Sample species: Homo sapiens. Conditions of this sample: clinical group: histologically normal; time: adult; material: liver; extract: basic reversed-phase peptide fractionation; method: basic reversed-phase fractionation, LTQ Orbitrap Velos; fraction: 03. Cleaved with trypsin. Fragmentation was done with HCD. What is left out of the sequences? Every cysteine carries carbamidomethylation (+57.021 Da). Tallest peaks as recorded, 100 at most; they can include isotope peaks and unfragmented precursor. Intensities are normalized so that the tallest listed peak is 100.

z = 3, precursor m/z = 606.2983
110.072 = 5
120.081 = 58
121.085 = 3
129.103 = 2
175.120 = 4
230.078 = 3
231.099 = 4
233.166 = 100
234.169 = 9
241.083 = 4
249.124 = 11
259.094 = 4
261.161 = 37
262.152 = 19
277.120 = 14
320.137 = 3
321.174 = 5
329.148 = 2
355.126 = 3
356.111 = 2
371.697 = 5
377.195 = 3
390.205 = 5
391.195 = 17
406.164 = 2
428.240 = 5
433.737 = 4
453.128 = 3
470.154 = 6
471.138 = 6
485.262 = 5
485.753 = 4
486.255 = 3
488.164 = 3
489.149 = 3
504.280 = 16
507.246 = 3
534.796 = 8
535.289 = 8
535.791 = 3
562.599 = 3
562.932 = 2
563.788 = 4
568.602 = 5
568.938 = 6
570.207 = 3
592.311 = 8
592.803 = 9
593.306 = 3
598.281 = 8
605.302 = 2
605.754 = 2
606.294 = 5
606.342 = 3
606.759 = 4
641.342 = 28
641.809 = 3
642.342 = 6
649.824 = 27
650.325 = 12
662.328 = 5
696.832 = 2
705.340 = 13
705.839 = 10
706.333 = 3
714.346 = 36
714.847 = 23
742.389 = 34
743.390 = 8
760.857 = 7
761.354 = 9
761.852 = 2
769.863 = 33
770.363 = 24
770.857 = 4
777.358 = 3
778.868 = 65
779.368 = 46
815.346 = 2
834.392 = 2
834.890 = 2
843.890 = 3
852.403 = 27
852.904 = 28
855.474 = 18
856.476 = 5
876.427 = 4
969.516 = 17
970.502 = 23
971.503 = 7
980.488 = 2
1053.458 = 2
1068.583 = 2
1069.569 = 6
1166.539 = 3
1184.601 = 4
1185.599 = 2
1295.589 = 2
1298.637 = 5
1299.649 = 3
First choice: LFEEN(deam)DVNLTHIESR (0.65); alternatively LFEENDVN(deam)LTHIESR (0.35)
These differ only in where the modification sits.
Species: Homo sapiens
Neutral mass: 1815.873 Da
Interpreted peaks under the best match: {"175.12": "y1 +R", "262.15": "y2 +S", "391.20": "y3 +E", "504.28": "y4 +I", "641.34": "y5 +H", "321.17": "y5²⁺", "742.39": "y6 +T", "371.70": "y6²⁺", "855.47": "y7 +L", "428.24": "y7²⁺", "969.52": "y8 +N", "485.26": "y8²⁺", "1068.58": "y9 +V", "534.80": "y9²⁺", "592.31": "y10²⁺ +D", "1298.64": "y11 +N(deam)", "649.82": "y11²⁺", "714.35": "y12²⁺ +E", "778.87": "y13²⁺ +E", "852.40": "y14²⁺ +F", "568.60": "y14³⁺", "261.16": "b2 +LF", "390.21": "b3 +E", "843.89": "y14-NH3²⁺", "1295.59": "b11-H2O", "705.34": "b12-NH3²⁺", "769.86": "b13-NH3²⁺", "233.17": "a2", "231.10": "internal-EE-CO", "241.08": "internal-EE-H2O", "249.12": "internal-FE-CO", "259.09": "internal-EE", "277.12": "internal-FE", "329.15": "internal-DVN", "406.16": "internal-FEE", "489.15": "internal-EEN(deam)D", "110.07": "imm(H)", "120.08": "imm(F)", "121.09": "imm(F) isotope", "234.17": "a2 isotope", "568.94": "y14³⁺ isotope", "642.34": "y5 isotope", "650.33": "y11²⁺ isotope", "705.84": "b12-NH3²⁺ isotope", "714.85": "y12²⁺ isotope", "743.39": "y6 isotope", "770.36": "b13-NH3²⁺ isotope", "779.37": "y13²⁺ isotope", "852.90": "y14²⁺ isotope", "856.48": "y7 isotope", "1299.65": "y11 isotope"}